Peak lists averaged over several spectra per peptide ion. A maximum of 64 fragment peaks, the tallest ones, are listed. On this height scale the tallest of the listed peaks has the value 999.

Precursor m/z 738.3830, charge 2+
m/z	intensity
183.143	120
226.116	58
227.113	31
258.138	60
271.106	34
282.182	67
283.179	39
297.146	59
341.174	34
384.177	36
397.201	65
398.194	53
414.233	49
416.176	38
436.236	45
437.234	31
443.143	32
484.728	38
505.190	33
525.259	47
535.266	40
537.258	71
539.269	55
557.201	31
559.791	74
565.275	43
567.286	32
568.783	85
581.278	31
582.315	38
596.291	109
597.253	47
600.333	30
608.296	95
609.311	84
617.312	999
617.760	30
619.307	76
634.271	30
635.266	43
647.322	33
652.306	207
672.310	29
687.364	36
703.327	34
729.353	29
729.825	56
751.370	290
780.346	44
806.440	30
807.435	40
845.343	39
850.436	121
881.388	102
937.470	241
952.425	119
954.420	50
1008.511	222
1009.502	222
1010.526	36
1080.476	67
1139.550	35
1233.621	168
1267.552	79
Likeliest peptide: ELPQASVVSETSTK [almost certain]
Chemical formula: C62H106N16O25 | Calculated mass: 1474.7515 Da | Bonds covered: 9 of 13 | Order not shown by the fragments: E1-L2, T11-K14
Fragment assignments: internal PQ at 226.116, internal ASV at 258.138, internal PQAS at 384.177, y4 at 436.236, b5 at 539.269, y11-H2O^2 at 559.791, y5 at 565.275, y11^2 at 568.783, internal PQASVV at 582.315, b6-H2O at 608.296, y12^2 at 617.312, y6-NH3 at 635.266, y6 at 652.306, precursor-H2O^2 at 729.353, y7 at 751.370, b8-H2O at 806.440, y8 at 850.436, y9 at 937.470, y10 at 1008.511, y10 isotope at 1009.502, y12 at 1233.621

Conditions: The sample comes from Zea mays. The method of fragmentation was CID.